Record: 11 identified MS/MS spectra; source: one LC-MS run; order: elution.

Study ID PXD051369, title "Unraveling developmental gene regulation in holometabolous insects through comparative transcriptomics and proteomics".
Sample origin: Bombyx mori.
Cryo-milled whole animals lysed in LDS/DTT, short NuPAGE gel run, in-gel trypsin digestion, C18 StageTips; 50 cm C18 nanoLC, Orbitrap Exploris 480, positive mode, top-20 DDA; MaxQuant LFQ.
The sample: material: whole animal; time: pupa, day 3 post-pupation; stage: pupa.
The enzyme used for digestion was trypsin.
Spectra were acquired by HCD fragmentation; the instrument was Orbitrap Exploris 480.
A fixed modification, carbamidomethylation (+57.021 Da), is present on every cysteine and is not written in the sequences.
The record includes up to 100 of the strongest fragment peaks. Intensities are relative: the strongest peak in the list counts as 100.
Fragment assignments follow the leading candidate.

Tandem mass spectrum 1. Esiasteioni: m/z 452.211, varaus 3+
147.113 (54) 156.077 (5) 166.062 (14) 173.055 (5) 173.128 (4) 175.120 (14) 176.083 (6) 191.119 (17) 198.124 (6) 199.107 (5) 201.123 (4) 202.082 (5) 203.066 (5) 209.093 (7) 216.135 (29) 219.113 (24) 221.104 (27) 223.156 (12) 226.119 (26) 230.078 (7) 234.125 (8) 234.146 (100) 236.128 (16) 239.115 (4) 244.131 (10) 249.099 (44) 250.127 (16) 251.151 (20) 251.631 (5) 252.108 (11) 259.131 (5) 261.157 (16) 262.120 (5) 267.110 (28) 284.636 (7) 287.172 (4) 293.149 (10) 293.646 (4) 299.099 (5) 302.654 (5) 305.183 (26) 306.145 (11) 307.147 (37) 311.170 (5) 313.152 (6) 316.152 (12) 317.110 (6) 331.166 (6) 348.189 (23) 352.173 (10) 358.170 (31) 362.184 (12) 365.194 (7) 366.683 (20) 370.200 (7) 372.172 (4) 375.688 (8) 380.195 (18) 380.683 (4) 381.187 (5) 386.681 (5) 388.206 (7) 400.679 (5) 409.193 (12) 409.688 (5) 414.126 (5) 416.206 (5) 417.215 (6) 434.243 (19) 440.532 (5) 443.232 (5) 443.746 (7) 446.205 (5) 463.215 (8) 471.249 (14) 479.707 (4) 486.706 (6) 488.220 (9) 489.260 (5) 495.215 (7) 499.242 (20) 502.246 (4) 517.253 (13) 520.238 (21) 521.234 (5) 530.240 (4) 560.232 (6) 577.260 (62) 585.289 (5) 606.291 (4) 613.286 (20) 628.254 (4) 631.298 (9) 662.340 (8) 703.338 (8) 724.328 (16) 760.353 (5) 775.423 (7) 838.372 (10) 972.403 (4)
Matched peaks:
147.113,y1
173.055,int GD
202.082,int SN
203.066,int DS
223.156,int HI-CO
230.078,int GGD
234.125,int NF-CO
239.115,a2
244.131,y2-NH3
249.099,b2-H2O
250.127,b4-H2O²⁺
251.151,int HI
252.108,y5-NH3²⁺
259.131,b4²⁺
261.157,y2
262.120,int NF
267.110,b2
299.099,int DSN-H2O
307.147,b5-H2O²⁺
316.152,b5²⁺
317.110,int DSN
331.166,y3-NH3
348.189,y3
362.184,b3-H2O
365.194,int IHN
380.195,b3
380.683,b6-H2O²⁺
409.193,b7-H2O²⁺
409.688,b7-NH3²⁺
446.205,parent-H2O³⁺
463.215,y4
479.707,y9-NH3²⁺
488.220,y9²⁺
489.260,a4
495.215,b9-H2O²⁺
499.242,b4-H2O
517.253,b4
520.238,y5
560.232,y6-NH3
577.260,y6
613.286,y11²⁺
631.298,b5
724.328,y7
760.353,b6-H2O
838.372,y8
Possible identities: {"EHIHNFGGDSNK": "99%"}
Neutral mass: 1353.611 Da

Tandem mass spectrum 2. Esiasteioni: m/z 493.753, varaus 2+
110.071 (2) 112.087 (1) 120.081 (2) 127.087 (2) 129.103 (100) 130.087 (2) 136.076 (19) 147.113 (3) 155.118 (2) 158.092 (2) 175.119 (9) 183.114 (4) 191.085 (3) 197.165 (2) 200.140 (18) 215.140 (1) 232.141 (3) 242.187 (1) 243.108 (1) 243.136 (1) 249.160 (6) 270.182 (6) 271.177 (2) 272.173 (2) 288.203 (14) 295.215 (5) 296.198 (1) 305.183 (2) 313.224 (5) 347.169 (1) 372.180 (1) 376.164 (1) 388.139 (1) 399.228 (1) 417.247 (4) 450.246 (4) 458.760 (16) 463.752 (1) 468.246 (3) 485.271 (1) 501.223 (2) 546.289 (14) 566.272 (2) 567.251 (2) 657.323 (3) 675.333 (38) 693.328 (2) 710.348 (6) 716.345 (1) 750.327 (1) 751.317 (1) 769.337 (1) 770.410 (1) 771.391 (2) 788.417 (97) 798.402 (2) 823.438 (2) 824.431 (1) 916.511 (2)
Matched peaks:
129.103,y1-H2O
130.087,y1-NH3
136.076,immonium Y
147.113,y1
249.160,a2
305.183,y3
347.169,y6-NH3²⁺
468.246,y4
693.328,y6-NH3
710.348,y6
823.438,y7
Possible identities: {"YLNQYGTK": "90%"}
Neutral mass: 985.491 Da

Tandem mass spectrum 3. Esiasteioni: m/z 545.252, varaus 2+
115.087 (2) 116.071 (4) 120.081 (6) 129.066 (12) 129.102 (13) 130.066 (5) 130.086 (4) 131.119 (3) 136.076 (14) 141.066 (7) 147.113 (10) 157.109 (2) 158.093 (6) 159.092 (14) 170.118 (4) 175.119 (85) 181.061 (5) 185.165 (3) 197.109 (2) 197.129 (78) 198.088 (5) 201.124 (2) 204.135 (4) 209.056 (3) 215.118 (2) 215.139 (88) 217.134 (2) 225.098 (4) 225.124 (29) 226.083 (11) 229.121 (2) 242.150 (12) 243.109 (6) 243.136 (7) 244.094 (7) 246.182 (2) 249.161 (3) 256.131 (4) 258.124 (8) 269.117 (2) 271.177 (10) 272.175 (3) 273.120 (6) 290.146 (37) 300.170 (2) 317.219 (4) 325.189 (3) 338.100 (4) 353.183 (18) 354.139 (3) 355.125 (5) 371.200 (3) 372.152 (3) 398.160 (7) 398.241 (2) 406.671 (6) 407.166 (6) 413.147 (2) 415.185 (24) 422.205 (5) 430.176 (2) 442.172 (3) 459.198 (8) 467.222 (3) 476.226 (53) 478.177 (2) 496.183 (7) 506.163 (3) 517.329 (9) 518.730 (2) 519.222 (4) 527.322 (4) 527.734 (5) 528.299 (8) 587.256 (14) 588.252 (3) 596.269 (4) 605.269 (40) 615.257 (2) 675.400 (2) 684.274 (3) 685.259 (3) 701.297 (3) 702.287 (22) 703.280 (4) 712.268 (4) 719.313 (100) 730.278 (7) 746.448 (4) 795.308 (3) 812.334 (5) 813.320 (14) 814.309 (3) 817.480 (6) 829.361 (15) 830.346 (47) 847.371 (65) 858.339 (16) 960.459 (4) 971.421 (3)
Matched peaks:
157.109,y1-H2O
158.093,y1-NH3
159.092,immonium W
175.119,y1
215.139,a2
225.124,b2-H2O
226.083,int NE-H2O
242.150,int LQ
243.109,int QN
243.136,b2
244.094,int NE
273.120,y2-NH3
290.146,y2
353.183,b3-H2O
354.139,int QNE-H2O
372.152,int QNE
415.185,y6-H2O²⁺
430.176,int NEW
459.198,y3-NH3
467.222,b4-H2O
476.226,y3
587.256,y4-H2O
596.269,b5-H2O
605.269,y4
701.297,y5-H2O
702.287,y5-NH3
719.313,y5
829.361,y6-H2O
830.346,y6-NH3
847.371,y6
960.459,y7
Possible identities: {"ELQNEWDR": "99%"}
Neutral mass: 1088.489 Da

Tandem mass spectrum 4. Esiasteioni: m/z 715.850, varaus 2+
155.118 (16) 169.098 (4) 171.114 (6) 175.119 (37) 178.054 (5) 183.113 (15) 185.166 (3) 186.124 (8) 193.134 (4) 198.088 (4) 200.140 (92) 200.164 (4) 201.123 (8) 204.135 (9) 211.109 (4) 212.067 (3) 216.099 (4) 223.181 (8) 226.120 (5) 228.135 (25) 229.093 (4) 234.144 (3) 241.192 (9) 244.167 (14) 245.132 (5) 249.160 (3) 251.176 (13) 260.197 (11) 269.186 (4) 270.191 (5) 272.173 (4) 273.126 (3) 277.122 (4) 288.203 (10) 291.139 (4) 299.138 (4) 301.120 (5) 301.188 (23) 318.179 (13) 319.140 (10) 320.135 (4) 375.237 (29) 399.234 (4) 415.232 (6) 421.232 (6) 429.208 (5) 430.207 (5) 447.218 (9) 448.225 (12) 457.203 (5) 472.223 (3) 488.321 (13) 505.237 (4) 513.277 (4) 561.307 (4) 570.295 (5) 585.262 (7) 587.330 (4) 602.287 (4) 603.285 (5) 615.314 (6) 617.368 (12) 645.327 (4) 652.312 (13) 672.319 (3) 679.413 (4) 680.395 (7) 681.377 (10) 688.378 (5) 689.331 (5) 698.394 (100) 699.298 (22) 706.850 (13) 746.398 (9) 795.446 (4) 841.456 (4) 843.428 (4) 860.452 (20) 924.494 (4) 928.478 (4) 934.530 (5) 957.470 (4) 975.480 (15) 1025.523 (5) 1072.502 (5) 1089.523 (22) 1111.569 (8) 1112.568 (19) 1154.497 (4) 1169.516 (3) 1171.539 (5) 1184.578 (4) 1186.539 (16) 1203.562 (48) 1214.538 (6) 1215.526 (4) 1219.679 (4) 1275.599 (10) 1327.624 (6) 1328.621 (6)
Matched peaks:
175.119,y1
200.140,a2
211.109,b2-NH3
228.135,b2
270.191,y2-H2O
288.203,y2
375.237,y3
457.203,int INND
488.321,y4
602.287,y10²⁺
617.368,y5
706.850,parent-H2O²⁺
746.398,y6
843.428,y7-NH3
860.452,y7
957.470,y8-H2O
975.480,y8
1072.502,y9-NH3
1089.523,y9
1186.539,y10-NH3
1203.562,y10
Possible identities: {"NINNDNEEISLR": "99%"}
Neutral mass: 1429.685 Da

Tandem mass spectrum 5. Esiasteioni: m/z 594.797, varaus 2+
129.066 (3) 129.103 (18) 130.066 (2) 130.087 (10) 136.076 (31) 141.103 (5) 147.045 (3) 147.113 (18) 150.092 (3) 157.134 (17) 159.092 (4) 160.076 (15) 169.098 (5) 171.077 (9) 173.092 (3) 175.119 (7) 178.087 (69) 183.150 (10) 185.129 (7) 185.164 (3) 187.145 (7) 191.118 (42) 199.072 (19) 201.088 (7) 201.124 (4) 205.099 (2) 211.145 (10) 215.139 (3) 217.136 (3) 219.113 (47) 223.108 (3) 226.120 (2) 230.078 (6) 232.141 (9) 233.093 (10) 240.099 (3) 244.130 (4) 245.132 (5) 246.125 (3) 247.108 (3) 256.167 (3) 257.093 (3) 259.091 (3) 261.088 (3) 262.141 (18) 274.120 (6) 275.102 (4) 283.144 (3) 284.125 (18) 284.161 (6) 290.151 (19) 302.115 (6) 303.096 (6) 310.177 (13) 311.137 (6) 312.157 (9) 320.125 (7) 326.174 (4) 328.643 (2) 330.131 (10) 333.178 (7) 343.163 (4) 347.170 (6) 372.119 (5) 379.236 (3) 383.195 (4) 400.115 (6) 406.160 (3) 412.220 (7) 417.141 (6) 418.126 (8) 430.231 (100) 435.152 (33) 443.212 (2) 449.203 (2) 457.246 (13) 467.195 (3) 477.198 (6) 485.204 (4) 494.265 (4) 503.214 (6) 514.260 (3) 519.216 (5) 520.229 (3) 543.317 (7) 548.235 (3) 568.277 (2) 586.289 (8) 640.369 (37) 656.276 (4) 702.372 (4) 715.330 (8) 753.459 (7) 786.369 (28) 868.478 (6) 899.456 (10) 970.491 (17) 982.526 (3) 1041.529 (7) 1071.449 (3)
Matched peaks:
129.103,y1-H2O
130.087,y1-NH3
136.076,immonium Y
147.113,y1
191.118,a2
219.113,b2
256.167,int AAI
290.151,b3
310.177,y2
330.131,int AEE
406.160,int EEF
443.212,int IAEE
457.246,y3
477.198,int AEEF
568.277,y4-H2O
586.289,y4
715.330,y5
786.369,y6
899.456,y7
970.491,y8
1041.529,y9
Possible identities: {"FAAIAEEFYK": "90%"}
Neutral mass: 1187.579 Da

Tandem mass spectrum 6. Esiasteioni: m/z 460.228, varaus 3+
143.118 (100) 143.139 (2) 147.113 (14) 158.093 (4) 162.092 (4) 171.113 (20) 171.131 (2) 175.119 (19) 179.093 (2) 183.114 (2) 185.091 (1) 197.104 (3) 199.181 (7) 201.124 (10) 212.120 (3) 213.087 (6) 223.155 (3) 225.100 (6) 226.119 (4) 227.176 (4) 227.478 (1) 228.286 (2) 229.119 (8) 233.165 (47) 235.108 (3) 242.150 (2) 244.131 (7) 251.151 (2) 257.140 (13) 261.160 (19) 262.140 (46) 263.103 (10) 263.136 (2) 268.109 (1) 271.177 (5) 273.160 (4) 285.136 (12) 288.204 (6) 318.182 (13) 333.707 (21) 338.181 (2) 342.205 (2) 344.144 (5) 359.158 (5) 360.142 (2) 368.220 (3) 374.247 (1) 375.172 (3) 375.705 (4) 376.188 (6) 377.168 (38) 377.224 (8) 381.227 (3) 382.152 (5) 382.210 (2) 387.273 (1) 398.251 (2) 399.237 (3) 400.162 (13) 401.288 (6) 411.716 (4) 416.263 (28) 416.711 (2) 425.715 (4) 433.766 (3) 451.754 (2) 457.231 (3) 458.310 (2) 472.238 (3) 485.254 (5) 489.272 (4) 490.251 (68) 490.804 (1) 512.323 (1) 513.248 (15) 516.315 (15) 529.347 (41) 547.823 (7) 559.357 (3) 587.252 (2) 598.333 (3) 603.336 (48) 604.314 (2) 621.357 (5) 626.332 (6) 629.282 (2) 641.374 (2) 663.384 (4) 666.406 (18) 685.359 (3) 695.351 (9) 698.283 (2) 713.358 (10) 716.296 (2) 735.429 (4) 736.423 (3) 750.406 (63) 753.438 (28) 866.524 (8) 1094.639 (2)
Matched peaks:
158.093,y1-NH3
175.119,y1
226.119,b2-H2O
244.131,b2
271.177,y2-NH3
288.204,y2
375.172,b3
401.288,y3
516.315,y4
587.252,b5
663.384,y5
698.283,b6-H2O
716.296,b6
Possible identities: {"DKMPDEFDILR": "90%"}
Neutral mass: 1377.662 Da
Probable co-eluting peptide: GLFIIDDK [z=2] - y1 147.113, b2 171.113, y2 262.140, b3 318.182, y3 377.168, y4 490.251, y5 603.336, y6 750.406

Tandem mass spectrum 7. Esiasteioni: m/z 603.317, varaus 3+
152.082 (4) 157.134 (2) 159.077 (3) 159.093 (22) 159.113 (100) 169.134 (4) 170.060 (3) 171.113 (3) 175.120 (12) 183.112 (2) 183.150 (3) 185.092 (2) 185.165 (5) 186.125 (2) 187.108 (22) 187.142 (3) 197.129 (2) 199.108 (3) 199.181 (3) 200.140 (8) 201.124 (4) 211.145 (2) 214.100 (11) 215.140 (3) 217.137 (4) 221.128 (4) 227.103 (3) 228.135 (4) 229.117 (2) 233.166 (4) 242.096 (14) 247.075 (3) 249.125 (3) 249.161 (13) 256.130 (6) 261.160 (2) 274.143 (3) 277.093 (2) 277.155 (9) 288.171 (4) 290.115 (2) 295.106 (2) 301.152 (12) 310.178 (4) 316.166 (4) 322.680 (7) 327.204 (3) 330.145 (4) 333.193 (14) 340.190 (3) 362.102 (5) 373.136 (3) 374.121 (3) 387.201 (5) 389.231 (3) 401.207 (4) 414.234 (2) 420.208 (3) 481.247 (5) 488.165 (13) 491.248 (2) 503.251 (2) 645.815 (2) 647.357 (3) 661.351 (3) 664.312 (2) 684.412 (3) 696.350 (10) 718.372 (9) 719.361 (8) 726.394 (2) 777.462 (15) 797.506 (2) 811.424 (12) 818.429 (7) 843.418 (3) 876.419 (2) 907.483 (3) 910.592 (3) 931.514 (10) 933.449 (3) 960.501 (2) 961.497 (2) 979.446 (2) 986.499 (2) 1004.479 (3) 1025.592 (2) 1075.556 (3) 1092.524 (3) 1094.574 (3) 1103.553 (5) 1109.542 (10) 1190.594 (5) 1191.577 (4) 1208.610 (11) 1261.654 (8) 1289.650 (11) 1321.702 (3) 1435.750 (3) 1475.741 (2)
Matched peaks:
159.093,immonium W
159.113,a2
187.108,b2
200.140,int NI-CO
228.135,int NI
256.130,b3-H2O
274.143,b3
301.152,int SVN
316.166,y2-NH3
327.204,int VNI
333.193,y2
414.234,int SVNI
661.351,y11²⁺
718.372,y12²⁺
811.424,y14²⁺
907.483,y7
1092.524,y9-NH3
1109.542,y9
1190.594,y10-H2O
1191.577,y10-NH3
1208.610,y10
1321.702,y11
1435.750,y12
Possible identities: {"SVSVNIVSDRDGFVWK": "99%"}
Neutral mass: 1806.929 Da

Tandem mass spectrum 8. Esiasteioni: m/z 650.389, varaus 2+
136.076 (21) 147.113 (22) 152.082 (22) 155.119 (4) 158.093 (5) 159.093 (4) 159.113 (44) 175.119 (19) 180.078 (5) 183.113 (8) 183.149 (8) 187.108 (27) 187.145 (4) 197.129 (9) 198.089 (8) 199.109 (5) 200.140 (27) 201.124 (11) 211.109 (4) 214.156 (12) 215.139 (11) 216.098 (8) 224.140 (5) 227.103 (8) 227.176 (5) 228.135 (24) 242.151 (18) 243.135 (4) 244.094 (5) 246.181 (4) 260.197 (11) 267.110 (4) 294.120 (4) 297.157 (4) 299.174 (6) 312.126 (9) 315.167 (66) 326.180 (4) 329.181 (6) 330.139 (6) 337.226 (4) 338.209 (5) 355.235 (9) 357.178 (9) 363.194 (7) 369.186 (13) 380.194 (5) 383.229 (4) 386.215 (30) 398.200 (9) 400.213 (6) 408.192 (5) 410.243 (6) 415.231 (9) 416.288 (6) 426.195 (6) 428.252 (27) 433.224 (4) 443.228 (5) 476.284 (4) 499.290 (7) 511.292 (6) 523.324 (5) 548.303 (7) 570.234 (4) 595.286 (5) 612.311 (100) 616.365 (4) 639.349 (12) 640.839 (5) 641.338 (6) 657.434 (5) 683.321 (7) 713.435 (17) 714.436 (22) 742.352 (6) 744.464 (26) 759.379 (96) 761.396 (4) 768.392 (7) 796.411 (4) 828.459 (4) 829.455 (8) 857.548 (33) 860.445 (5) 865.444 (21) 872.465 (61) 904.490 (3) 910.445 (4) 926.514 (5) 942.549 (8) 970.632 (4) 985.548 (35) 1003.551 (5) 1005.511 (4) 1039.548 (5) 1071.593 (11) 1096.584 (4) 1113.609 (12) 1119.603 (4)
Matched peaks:
147.113,y1
198.089,b3-H2O
216.098,b3
246.181,y2
330.139,b4
415.231,a5
416.288,y4
426.195,b5-NH3
443.228,b5
657.434,y6
744.464,y7
857.548,y8
970.632,y9
Possible identities: {"GGTNIISLQAVVK": "90%"}
Neutral mass: 1298.763 Da

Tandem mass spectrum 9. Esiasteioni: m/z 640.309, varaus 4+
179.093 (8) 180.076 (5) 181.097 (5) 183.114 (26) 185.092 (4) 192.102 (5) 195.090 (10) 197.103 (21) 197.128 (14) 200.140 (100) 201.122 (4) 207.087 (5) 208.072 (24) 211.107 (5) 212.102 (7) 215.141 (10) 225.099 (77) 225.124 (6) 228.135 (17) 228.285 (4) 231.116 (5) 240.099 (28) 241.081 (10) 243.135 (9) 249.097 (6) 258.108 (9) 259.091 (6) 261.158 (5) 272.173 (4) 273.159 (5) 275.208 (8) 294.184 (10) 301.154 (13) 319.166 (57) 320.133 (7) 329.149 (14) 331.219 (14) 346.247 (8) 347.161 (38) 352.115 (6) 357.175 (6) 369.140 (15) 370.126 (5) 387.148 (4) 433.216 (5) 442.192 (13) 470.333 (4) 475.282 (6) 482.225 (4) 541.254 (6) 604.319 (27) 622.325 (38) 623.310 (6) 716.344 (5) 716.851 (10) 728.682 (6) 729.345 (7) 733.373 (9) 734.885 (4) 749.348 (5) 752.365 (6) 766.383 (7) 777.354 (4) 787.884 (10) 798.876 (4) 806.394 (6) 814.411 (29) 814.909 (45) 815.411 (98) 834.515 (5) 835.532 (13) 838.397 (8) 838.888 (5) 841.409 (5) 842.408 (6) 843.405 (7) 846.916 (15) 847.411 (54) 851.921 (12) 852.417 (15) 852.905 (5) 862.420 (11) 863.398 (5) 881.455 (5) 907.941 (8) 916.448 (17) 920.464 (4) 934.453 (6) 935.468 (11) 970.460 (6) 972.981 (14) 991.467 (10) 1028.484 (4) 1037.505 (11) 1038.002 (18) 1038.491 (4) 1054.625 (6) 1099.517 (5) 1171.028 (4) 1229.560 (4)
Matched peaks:
200.140,a2
211.107,b2-NH3
228.135,b2
275.208,y2
329.149,int EQA
346.247,y3
357.175,b3
475.282,y4
604.319,y5
716.344,y6-NH3
733.373,y6
752.365,y12²⁺
787.884,y13²⁺
815.411,y20³⁺
838.397,b7-H2O
843.405,y14-NH3²⁺
851.921,y14²⁺
852.417,y14²⁺ iso1
862.420,y7
907.941,y15-NH3²⁺
916.448,y15²⁺
972.981,y16²⁺
991.467,y8
1028.484,y17-H2O²⁺
1037.505,y17²⁺
1038.002,y17²⁺ iso1
1038.491,b9-NH3
Possible identities: {"NIEQELEQARDQLEEEEEAKK": "90%"}
Neutral mass: 2557.207 Da

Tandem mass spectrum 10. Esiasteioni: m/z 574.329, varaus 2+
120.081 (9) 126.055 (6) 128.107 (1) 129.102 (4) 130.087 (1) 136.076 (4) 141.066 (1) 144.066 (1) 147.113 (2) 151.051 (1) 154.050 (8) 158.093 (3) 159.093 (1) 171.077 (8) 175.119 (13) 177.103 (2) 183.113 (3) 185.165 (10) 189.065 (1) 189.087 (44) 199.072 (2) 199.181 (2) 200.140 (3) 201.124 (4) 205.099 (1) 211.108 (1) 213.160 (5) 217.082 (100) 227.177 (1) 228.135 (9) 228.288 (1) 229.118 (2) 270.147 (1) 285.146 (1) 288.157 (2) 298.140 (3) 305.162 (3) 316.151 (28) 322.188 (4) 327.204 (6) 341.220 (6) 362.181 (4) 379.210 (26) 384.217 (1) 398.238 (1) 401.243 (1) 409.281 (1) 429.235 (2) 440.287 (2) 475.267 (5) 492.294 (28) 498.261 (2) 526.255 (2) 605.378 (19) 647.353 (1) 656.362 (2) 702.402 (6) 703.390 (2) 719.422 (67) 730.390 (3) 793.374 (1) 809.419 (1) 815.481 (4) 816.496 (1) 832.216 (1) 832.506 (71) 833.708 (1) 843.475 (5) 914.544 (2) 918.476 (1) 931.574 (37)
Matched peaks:
120.081,immonium F
158.093,y1-NH3
175.119,y1
177.103,int GF-CO
185.165,int VL-CO
189.087,a2
199.072,b2-H2O
199.181,int LL-CO
200.140,int LN-CO
201.124,int EV-CO
205.099,int GF
211.108,int EV-H2O
213.160,int VL
217.082,b2
227.177,int LL
228.135,int LN
229.118,int EV
288.157,a3
298.140,b3-H2O
305.162,y2-NH3
316.151,b3
322.188,y2
327.204,int VLN
341.220,int LNL
362.181,y3-NH3
379.210,y3
398.238,int NLLG
401.243,a4
429.235,b4
440.287,int VLNL
475.267,y4-NH3
492.294,y4
526.255,b5-NH3
605.378,y5
656.362,b6
702.402,y6-NH3
719.422,y6
815.481,y7-NH3
832.506,y7
914.544,y8-NH3
931.574,y8
Possible identities: {"SEVLNLLGFR": "99%"}
Neutral mass: 1146.643 Da

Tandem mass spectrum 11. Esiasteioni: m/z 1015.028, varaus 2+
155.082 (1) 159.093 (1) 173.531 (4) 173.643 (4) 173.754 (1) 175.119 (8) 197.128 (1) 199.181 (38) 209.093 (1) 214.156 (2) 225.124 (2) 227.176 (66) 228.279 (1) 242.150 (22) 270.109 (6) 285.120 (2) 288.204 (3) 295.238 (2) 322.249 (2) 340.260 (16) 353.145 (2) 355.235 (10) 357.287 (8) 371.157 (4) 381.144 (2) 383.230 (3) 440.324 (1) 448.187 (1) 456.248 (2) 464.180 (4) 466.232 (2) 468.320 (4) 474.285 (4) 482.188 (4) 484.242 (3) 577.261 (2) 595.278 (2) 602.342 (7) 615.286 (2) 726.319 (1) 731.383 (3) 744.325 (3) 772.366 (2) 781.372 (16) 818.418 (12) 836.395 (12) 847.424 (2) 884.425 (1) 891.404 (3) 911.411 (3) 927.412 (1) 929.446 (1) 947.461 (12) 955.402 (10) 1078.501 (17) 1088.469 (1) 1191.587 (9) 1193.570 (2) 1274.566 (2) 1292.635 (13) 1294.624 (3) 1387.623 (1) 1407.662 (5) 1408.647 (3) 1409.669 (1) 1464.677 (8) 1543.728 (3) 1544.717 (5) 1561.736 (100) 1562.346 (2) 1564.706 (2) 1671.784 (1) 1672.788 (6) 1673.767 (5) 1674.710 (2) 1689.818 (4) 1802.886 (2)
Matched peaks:
155.082,int PG
159.093,immonium W
175.119,y1
199.181,a2
214.156,int LQ-CO
227.176,b2
242.150,int LQ
270.109,int PGD
288.204,y2
322.249,b3-H2O
340.260,b3
355.235,int LLQ
371.157,int PGDT
440.324,a4
468.320,b4
474.285,y3
484.242,int PGDTL
602.342,y4
615.286,int PGDTLM
731.383,y5
772.366,y13-H2O²⁺
781.372,y13²⁺
818.418,y6
836.395,y14-H2O²⁺
929.446,y7-H2O
947.461,y7
1078.501,y8
1191.587,y9
1292.635,y10
1407.662,y11
1464.677,y12
1543.728,y13-H2O
1544.717,y13-NH3
1561.736,y13
1671.784,y14-H2O
1802.886,y15
Possible identities: {"LLLQPGDTLMESEQWIR": "99%"}
Neutral mass: 2028.041 Da